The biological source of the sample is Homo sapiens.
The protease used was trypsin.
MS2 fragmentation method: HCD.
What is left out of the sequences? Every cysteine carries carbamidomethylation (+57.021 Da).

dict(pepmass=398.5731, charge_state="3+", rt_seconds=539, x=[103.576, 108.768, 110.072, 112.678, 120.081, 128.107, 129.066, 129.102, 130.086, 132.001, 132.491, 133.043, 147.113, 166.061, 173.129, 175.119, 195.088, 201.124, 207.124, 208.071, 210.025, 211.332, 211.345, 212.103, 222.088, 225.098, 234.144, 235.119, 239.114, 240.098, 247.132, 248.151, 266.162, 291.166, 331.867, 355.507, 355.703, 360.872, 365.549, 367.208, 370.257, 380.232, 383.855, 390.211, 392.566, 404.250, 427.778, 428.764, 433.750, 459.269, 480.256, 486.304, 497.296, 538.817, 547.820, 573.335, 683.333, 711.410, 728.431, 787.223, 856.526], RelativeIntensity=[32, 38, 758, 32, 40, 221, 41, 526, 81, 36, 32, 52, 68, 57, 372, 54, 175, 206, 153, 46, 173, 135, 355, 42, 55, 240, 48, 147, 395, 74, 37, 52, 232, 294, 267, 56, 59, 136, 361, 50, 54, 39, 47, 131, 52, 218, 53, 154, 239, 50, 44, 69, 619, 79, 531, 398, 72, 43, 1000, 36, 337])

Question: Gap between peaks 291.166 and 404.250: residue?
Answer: The spacing comes out at 113.084. That corresponds to leucine or isoleucine (L/I), residue mass 113.084.

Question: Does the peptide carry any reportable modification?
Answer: No modifications to list.

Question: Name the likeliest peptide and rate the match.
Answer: {"VTHKPNLLGSK": "almost certain, 99%"}

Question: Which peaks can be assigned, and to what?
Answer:
- y1, 147.113
- y2, 234.144
- y3, 291.166
- y4, 404.250
- y7, 728.431
- y8, 856.526
- y8^2, 428.764
- y9^2, 497.296
- y9^3, 331.867
- y10^2, 547.820
- y10^3, 365.549
- b2, 201.124
- y1-H2O, 129.102
- y1-NH3, 130.086
- y7-NH3, 711.410
- y10-H2O^2, 538.817
- a2, 173.129
- precursor-H2O^3, 392.566
- internal PN, 212.103
- internal TH, 239.114
- internal HK, 266.162
- internal THK, 367.208
- Imm-H, 110.072